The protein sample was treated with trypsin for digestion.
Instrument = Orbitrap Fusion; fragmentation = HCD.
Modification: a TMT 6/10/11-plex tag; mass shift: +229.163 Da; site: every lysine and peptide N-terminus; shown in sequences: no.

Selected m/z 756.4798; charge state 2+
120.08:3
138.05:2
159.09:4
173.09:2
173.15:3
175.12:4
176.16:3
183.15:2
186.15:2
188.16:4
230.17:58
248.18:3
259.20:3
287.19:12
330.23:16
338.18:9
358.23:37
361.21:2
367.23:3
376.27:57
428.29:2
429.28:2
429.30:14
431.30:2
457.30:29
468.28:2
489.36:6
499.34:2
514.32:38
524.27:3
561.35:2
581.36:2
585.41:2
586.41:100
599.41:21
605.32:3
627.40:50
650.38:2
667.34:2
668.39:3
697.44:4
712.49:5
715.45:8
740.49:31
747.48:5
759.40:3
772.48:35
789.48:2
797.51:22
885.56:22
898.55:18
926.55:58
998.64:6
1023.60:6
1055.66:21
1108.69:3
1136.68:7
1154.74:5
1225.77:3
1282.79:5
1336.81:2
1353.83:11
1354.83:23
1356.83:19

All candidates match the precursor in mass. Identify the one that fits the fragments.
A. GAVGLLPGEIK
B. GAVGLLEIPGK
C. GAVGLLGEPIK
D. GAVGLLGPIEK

C
Count of matched b and y ions: 16 for A, 14 for B, 20 for C and 16 for D.

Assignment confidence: 99%
Labelled peaks: 586.41 = y3 | 926.55 = b8 | 230.17 = whole tag | 376.27 = y1 | 627.40 = b5 | 514.32 = b4 | 358.23 = b2 | 772.48 = y5 | 740.49 = b6 | 457.30 = b3 | 797.51 = b7 | 885.56 = y6 | 599.41 = a5 | 1055.66 = y8 | 898.55 = a8 | 330.23 = a2 | 429.30 = a3 | 287.19 = b1 | 715.45 = y4 | 1136.68 = b10 | 1023.60 = b9 | 489.36 = y2 | 998.64 = y7 | 712.49 = a6 | 747.48 = p-H2O 2+ | 1154.74 = y9 | 697.44 = y4-H2O | 1108.69 = a10 | 259.20 = a1 | 1225.77 = y10